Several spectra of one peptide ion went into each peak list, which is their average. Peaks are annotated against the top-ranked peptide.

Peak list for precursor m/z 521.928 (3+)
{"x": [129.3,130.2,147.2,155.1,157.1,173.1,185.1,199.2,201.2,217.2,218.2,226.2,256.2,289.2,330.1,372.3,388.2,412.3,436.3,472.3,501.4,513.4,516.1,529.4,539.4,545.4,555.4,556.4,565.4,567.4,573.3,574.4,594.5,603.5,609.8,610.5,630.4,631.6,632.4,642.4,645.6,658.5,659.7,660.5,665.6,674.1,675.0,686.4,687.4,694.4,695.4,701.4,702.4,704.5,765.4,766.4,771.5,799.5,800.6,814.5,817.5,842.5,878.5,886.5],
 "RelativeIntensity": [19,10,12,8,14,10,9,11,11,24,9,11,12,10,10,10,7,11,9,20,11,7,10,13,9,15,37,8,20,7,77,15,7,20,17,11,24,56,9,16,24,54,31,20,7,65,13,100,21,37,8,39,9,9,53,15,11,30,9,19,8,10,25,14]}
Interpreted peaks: 686.4 [b6+]; 573.3 [b5+]; 674.1 [b12++]; 658.5 [a6+]; 765.4 [y7+]; 555.4 [b5-H2O+]; 694.4 [y6+]; 799.5 [b7+]; 878.5 [y8+]; 687.4 [b6+ 13C]; 472.3 [b4+]; 766.4 [y7+ 13C]; 574.4 [b5+ 13C]; 147.2 [y1+]; 201.2 [y2-NH3+]; 289.2 [y3+]; 516.1 [precursor-H2O+++]; 436.3 [y4+]; 218.2 [y2+]; 704.5 [y13++]; 800.6 [b7+ 13C]; 556.4 [b5-H2O+ 13C]
Rank 1: RGEETILAEEM(ox)AAK
Posterior probability: 0.99
Lower-ranked matches: -
Mods: oxidation on M11 | Monoisotopic mass: 1562.7610 Da | Matched intensity: 51%

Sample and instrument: The sample comes from Zea mays. Fragmentation | HCD. Expect fragment mass errors of up to 0.5 m/z.